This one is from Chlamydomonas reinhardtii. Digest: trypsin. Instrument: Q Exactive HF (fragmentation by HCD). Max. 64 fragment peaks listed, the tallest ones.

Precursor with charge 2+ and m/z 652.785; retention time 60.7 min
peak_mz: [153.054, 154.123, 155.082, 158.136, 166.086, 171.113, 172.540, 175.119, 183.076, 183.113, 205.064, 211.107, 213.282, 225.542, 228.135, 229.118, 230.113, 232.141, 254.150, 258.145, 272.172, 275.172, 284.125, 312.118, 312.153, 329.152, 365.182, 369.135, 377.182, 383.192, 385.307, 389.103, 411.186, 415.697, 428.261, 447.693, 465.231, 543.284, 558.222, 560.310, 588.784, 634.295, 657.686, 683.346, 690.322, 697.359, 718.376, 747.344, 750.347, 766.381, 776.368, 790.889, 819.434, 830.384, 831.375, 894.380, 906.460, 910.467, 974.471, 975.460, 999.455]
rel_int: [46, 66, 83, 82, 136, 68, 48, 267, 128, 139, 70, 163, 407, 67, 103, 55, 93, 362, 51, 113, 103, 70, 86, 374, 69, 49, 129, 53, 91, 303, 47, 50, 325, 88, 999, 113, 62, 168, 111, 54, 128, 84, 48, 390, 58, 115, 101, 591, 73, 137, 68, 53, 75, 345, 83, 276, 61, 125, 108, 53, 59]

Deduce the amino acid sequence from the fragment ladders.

Precursor m/z = 652.785, charge = 2+, neutral mass = 1303.555 Da.

Start at 19.018 (water plus a proton) and follow the y series from the C-terminus:
y1 175.119: +156.101 = R
y2 232.141: +57.022 = G
y4 428.261: +196.120 = a gap (could be P + V, in either order)
y5 543.284: +115.023 = D
y6 690.322: +147.038 = M(+15.99)
y7 747.344: +57.022 = G
y8 894.380: +147.036 = M(+15.99)
Last y ion to MH+: 410.18 = a gap, left open

b series, N-terminal end first, starting from the mass of a proton (1.007):
b 183.076: +182.069 = a gap, left open
b 312.118: +129.042 = E
b 411.186: +99.068 = V
b 558.222: +147.036 = M(+15.99)

So far the sequence reads [182.069]EVM(+15.99)GM(+15.99)D[196.120]GR, with masses in place of the unread parts.

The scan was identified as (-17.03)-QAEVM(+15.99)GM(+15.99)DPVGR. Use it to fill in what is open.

Gap 182.069 -> (-17.03)-QA (182.069)
Gap 196.120 -> PV (196.121)
The whole peptide comes to 1303.554 Da, against 1303.555 measured.

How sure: secure
Marked peaks: {"428.261": "y4", "747.344": "y7", "683.346": "y7-CH4SO", "312.118": "b3", "232.141": "y2", "830.384": "y8-CH4SO", "411.186": "b4", "383.192": "a4", "894.380": "y8", "175.119": "y1", "543.284": "y5", "211.107": "int EV-H2O", "183.076": "b2", "447.693": "y8++", "558.222": "b5", "415.697": "y8-CH4SO++", "284.125": "a3", "155.082": "a2", "205.064": "int M(+15.99)G", "312.153": "int DPV", "690.322": "y6", "229.118": "int EV", "254.150": "int PVG"}